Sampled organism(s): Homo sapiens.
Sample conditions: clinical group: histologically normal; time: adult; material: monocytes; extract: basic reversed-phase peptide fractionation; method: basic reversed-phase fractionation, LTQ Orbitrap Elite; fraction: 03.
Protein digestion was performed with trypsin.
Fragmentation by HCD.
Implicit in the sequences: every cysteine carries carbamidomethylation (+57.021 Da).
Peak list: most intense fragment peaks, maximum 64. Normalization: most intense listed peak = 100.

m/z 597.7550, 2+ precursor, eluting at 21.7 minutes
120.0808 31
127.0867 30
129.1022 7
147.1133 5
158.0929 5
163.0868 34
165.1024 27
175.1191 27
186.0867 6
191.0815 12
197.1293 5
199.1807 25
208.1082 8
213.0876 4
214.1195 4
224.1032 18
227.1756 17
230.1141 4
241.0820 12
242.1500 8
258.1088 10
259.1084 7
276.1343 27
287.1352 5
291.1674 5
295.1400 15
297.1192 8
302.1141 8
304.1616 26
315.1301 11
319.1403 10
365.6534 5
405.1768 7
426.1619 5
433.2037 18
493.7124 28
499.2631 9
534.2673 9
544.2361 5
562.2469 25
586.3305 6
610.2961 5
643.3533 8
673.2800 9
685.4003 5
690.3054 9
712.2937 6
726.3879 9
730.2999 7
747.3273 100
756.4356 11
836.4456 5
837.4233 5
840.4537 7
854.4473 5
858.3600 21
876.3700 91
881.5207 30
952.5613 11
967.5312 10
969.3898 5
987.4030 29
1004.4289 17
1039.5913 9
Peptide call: (+43.01)-FQEGQEEER
Confidence: 0.99
PTMs: carbamylation on the N-terminus | Protein: Coagulation factor XIII A chain (F13A1, P00488) | Organism: Homo sapiens | Order not fixed by the main ion series: none
Annotation: immonium F 120.0808 | y1-NH3 158.0929 | a1 163.0868 | y1 175.1191 | internal GQ 186.0867 | b1 191.0815 | internal QE-CO 230.1141 | internal QE 258.1088 | y2-NH3 287.1352 | internal QEG-H2O 297.1192 | b2-NH3 302.1141 | y2 304.1616 | internal QEG 315.1301 | b2 319.1403 | y6-NH3++ 365.6534 | y3 433.2037 | y8-H2O++ 493.7124 | y4-H2O 544.2361 | y4 562.2469 | y5-NH3 673.2800 | y5 690.3054 | y6-NH3 730.2999 | y6 747.3273 | y7-H2O 858.3600 | y7 876.3700 | y8-NH3 987.4030 | y8 1004.4289